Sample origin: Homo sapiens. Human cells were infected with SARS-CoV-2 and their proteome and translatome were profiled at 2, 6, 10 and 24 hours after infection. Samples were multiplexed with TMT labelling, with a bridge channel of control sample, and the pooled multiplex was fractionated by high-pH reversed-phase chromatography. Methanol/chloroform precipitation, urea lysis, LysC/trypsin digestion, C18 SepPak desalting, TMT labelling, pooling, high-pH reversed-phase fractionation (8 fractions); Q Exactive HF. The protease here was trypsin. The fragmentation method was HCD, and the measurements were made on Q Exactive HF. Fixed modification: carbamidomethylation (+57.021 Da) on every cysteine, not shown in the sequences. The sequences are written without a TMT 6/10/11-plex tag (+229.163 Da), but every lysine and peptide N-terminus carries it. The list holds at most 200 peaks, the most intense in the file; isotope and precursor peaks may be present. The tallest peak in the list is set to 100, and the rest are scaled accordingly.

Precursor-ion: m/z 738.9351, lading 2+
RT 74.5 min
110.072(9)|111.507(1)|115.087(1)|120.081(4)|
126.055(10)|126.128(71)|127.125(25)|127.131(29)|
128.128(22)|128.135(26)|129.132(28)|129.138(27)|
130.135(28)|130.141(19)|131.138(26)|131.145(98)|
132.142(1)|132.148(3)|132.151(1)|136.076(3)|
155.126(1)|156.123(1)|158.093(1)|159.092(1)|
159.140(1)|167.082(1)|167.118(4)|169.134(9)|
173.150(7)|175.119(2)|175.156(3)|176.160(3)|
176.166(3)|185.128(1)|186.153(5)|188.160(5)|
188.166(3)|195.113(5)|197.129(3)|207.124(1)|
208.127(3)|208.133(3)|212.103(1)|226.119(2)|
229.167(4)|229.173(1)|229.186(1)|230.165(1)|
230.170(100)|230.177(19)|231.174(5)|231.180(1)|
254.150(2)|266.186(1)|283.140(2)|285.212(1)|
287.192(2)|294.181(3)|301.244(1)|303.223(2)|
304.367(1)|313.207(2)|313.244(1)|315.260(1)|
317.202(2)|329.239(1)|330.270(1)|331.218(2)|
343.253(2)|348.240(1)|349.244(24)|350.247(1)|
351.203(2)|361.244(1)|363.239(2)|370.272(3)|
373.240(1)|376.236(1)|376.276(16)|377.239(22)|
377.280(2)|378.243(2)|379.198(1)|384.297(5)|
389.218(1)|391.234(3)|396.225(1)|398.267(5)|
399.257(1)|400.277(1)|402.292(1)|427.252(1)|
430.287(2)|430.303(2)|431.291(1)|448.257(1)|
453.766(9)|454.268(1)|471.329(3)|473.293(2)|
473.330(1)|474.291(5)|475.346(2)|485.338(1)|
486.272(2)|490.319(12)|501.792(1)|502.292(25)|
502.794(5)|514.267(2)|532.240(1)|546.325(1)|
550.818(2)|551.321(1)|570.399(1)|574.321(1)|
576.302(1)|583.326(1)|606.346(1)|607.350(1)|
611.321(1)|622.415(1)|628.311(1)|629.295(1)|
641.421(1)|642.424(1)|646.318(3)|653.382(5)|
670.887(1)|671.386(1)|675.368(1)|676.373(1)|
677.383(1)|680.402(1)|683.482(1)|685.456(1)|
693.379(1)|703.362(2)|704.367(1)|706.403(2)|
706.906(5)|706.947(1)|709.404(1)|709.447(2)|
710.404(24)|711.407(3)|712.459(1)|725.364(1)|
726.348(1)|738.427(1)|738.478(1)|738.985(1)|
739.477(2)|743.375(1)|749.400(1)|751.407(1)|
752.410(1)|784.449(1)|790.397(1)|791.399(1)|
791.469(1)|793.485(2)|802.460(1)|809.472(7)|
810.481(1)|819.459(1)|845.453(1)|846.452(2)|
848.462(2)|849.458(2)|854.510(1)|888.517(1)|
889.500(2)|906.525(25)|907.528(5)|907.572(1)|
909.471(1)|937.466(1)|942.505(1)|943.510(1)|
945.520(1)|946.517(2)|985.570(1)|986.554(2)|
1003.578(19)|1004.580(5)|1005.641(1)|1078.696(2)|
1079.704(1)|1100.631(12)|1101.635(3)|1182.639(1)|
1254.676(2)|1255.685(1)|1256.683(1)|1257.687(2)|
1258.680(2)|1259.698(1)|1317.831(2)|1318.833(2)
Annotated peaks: 376.276 y1, 490.319 y2, 653.382 y3, 710.404 y4, 809.472 y5, 906.525 y6, 453.766 y6(2+), 1003.578 y7, 502.292 y7(2+), 1100.631 y8, 550.818 y8(2+), 377.239 b1, 474.291 b2, 473.293 y2-NH3, 693.379 y4-NH3, 889.500 y6-NH3, 986.554 y7-NH3, 349.244 a1, 167.118 internal PP-CO, 169.134 internal PV-CO, 195.113 internal PP, 197.129 internal PV, 254.150 internal PVG, 294.181 internal PPV, 351.203 internal PPVG, 391.234 internal PPPV, 448.257 internal PPPVG, 514.267 internal PPVGY, 611.321 internal PPPVGY, 628.311 internal PPVGYN, 120.081 imm F, 136.076 imm Y, 230.170 cleaved tag, 126.128 reporter, 127.125 reporter, 127.131 reporter, 128.128 reporter, 128.135 reporter, 129.132 reporter, 129.138 reporter, 130.135 reporter, 130.141 reporter, 131.138 reporter, 131.145 reporter, 132.142 reporter M+1, 132.148 reporter M+1, 231.174 cleaved tag M+1, 350.247 a1 M+1, 377.280 y1 M+1, 378.243 b1 M+1, 454.268 y6(2+) M+1, 502.794 y7(2+) M+1, 551.321 y8(2+) M+1, 711.407 y4 M+1, 810.481 y5 M+1, 907.528 y6 M+1, 1004.580 y7 M+1, 1101.635 y8 M+1
Possible identities:
1) FPPPVGYNK 99%
Molecular formula: C66[13C]8H111N13[15N]2O16 | Calculated mass: 1475.8542 Da | Precursor error: +1.0 ppm | Explained intensity: 76% | Cleavages seen: 8 of 8 | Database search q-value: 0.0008 | Protein match: Fragile X messenger ribonucleoprotein 1 (FMR1, Q06787) | Observed mass: 1475.856 Da | Order not shown by the fragments: none